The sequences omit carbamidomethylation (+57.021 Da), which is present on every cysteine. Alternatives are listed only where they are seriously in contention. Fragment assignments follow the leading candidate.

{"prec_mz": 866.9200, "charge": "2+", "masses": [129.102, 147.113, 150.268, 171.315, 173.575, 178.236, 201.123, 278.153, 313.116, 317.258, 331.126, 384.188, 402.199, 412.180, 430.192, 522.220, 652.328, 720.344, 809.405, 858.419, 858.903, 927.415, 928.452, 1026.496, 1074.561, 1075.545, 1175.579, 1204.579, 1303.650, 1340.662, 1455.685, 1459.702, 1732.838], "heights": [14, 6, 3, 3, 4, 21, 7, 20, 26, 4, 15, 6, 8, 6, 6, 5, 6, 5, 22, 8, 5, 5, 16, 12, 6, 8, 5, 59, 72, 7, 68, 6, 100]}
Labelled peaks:
- 147.113: y(1) +K
- 278.153: y(2) +M
- 522.220: y(4) +ED
- 1075.545: y(8)
- 1204.579: y(9) +E
- 1303.650: y(10) +V
- 652.328: y(10)++
- 809.405: y(14)++
- 331.126: b(4)
- 430.192: b(5) +V
- 1074.561: b(10)
- 1340.662: b(12) +HE
- 1455.685: b(13) +D
- 129.102: y(1)-H2O
- 313.116: b(4)-H2O
- 412.180: b(5)-H2O
- 402.199: a(5)
- 858.419: parent-NH3++
- 1732.838: parent
Top candidate: DGTGVVEFLRHEDMK (99%)
Chemical formula: C74H117N21O25S | Monoisotopic mass: 1731.8250 Da | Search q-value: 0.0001 | Precursor neutral mass: 1731.825 Da | Residues the ladder does not order: G2-G4, F8-R10

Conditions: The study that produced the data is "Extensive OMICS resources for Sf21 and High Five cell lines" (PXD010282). Species listed for the study: Spodoptera frugiperda and Trichoplusia ni. Conditions of this sample: strain: High Five; material: cells; extract: tryptic peptides, high pH reversed-phase prefractionated; method: MaxQuant Andromeda peak list, HCD FTMS. The proteins were cleaved with trypsin. Fragment m/z values are singly charged equivalents where a charge could be assigned, and as recorded otherwise.